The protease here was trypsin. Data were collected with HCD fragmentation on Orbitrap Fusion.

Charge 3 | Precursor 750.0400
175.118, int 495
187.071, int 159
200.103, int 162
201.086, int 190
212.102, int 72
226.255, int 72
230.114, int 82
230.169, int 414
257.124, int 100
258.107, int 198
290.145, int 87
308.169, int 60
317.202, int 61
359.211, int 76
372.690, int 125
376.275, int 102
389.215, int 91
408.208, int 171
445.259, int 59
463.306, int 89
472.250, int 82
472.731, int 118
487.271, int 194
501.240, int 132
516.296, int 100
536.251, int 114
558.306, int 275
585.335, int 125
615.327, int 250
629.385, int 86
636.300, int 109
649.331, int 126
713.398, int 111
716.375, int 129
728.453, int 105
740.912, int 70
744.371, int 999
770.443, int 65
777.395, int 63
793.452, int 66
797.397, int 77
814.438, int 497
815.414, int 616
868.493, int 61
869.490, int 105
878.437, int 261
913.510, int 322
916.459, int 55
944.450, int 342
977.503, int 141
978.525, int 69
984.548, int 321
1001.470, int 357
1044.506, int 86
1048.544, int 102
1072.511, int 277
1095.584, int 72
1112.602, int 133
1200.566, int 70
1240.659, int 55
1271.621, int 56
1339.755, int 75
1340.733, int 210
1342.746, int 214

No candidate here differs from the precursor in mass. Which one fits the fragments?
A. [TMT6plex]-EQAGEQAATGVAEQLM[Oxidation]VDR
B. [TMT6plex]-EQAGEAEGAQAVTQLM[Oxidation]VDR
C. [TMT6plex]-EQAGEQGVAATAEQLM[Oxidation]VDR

B.

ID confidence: near certain
Fragment ions:
ion	m/z
y1	175.118
y2	290.145
y3	389.215
y4	536.251
y5	649.331
y6	777.395
y7	878.437
y8	977.503
y9	1048.544
b1	359.211
b2	487.271
b3	558.306
b4	615.327
b5	744.371
b6	815.414
b7	944.450
b8	1001.470
b9	1072.511
b10	1200.566
y4-CH4SO	472.250
y5-CH4SO	585.335
y7-CH4SO	814.438
y8-CH4SO	913.510
y9-CH4SO	984.548
y10-CH4SO	1112.602
y12-CH4SO	1240.659
b6-H2O	797.397
a5	716.375
a7	916.459
a9	1044.506
GE internal	187.071
QA internal	200.103
EA internal	201.086
TQ-H2O internal	212.102
TQ internal	230.114
QAG internal	257.124
AGE internal	258.107
cleaved tag	230.169